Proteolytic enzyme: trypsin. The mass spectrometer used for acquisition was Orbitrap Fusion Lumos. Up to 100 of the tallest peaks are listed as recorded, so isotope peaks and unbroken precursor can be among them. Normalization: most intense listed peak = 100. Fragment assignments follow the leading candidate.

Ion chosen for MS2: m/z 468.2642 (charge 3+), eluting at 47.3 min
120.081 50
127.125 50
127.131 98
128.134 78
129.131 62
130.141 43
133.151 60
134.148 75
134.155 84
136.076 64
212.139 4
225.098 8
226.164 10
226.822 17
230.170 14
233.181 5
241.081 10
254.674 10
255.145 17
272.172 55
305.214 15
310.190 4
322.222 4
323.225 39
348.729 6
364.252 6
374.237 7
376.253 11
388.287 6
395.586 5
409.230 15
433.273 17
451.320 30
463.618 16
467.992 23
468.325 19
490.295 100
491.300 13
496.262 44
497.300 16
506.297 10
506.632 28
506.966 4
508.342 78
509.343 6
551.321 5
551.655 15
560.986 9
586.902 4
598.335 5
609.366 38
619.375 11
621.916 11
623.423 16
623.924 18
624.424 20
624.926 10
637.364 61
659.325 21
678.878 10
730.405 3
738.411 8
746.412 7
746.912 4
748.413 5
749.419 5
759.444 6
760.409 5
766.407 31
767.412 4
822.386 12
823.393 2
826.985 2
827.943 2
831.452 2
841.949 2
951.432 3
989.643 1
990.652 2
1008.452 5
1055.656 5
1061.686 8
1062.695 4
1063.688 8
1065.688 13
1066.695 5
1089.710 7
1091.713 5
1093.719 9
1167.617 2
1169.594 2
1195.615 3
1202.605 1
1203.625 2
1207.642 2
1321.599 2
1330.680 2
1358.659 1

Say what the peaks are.
120.081 F immonium | 127.125 reporter | 127.131 reporter | 128.134 reporter | 129.131 reporter | 130.141 reporter | 133.151 reporter | 134.148 reporter | 134.155 reporter | 226.164 y1^2 | 254.674 y2^2 | 305.214 tag ion | 310.190 y3-18^2 | 376.253 b1 | 433.273 b2 | 451.320 y1 | 490.295 b3 | 491.300 b3+i | 508.342 y2 | 509.343 y2+i | 609.366 a4 | 619.375 y3-18 | 637.364 b4 | 738.411 a5 | 748.413 y4-18 | 749.419 y4-18+i | 766.407 b5 | 767.412 b5+i

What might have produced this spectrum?
[TMTpro]-AGGFEEGK[TMTpro], probability 0.99

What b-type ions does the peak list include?
b1, b2, b3, b4 and b5.